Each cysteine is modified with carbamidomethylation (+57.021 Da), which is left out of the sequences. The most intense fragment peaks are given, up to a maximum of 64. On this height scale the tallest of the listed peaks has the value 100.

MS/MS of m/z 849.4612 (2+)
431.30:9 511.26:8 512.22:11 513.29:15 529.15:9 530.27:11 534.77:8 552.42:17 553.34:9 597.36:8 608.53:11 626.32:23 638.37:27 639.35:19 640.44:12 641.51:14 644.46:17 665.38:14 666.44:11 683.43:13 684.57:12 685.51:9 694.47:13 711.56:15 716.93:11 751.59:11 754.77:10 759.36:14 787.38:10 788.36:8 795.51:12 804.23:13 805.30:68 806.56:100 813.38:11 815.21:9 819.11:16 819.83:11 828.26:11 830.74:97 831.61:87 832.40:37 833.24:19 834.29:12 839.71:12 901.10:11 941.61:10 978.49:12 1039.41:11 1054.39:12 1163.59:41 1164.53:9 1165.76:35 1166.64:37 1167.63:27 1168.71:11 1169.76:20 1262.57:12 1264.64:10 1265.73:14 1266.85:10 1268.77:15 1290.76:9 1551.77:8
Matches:
  DSNLVGQNIISYLQK(+6.02) (0.45)
  something unlisted (0.55)
Precursor neutral mass: 1696.908 Da
Peak identities:
511.26  b5-H2O
512.22  b5-NH3
529.15  b5
644.46  y5
828.26  b8
941.61  b9
1169.76  y10
1268.77  y11

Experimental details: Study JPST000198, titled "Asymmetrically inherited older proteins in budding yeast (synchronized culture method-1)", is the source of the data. Organism: Saccharomyces cerevisiae. Recorded for this sample: material: mother cells; treatment: alpha-factor synchronization; time: one cell cycle after G1 release; fraction: fraction 7. The protein sample was treated with trypsin for digestion. Source instrument: LTQ Orbitrap. Expect fragment mass errors of up to 0.5 m/z.